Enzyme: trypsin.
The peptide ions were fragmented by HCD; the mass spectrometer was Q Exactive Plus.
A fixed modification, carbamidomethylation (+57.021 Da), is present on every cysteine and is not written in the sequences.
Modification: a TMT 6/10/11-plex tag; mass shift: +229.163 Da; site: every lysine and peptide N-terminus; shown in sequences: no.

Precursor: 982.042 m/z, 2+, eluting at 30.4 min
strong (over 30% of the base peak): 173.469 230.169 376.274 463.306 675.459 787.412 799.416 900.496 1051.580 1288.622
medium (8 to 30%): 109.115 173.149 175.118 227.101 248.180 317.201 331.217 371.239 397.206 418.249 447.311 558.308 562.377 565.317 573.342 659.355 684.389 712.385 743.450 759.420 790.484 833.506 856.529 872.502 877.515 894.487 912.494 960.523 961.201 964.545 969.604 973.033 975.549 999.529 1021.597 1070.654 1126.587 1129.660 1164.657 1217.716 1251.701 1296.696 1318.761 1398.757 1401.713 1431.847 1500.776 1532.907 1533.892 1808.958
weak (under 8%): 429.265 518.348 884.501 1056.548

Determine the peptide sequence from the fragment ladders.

For the precursor at m/z 982.042 in charge state 2+, the neutral mass is 1962.069 Da.

Here is the y series, read from the C-terminus and starting from water plus a proton (19.018):
y1 376.274: +357.256 = K(+229.16)
y2 463.306: +87.032 = S
y3 562.377: +99.071 = V
y4 675.459: +113.082 = L/I
y5 790.484: +115.025 = D
y6 877.515: +87.031 = S
y7 964.545: +87.030 = S
y8 1051.580: +87.035 = S
y9 1164.657: +113.077 = L/I
y10 1251.701: +87.044 = S
y11 1398.757: +147.056 = F
End of the y ladder to MH+: 564.32 = a gap that this step does not resolve

The b series is read from the N-terminus and starts from a proton (1.007):
b1 317.201: +316.194 = S with the terminal +229.16
b2 418.249: +101.048 = T
b3 565.317: +147.068 = F
b4 712.385: +147.068 = F
b5 799.416: +87.031 = S
b6 912.494: +113.078 = L/I
b7 999.529: +87.035 = S
b ion 1288.622: +289.093 = possibly C(+57.02) + E
b ion 1401.713: +113.091 = L/I
b ion 1500.776: +99.063 = V
Going from the last b ion to the whole peptide (MH+ minus water): 444.29 = possibly K(+229.16) + S

The peptide that matches is STFFSISSSDLVSK, with a calculated mass of 1962.072 Da. These steps cannot tell L from I.

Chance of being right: 99%
Ions assigned: 230.169: tag ion, 317.201: b(1), 376.274: y(1), 418.249: b(2), 463.306: y(2), 562.377: y(3), 565.317: b(3), 675.459: y(4), 684.389: a(4), 712.385: b(4), 790.484: y(5), 799.416: b(5), 877.515: y(6), 884.501: a(6), 894.487: b(6)-H2O, 912.494: b(6), 964.545: y(7), 973.033: precursor-H2O 2+, 999.529: b(7), 1051.580: y(8), 1164.657: y(9), 1251.701: y(10), 1288.622: b(10), 1398.757: y(11), 1401.713: b(11), 1500.776: b(12)
Apparently also in the isolation window: AQETQIPELGITLTFTGPSKPVR/3 at m/z 981.23, with 175.118: y(1), 371.239: y(3), 429.265: b(2), 558.308: b(3), 659.355: b(4), 787.412: b(5), 900.496: b(6), 969.604: y(7), 1070.654: y(8), 1126.587: b(8), 1217.716: y(9), 1296.696: b(10), 1318.761: y(10), 1431.847: y(11)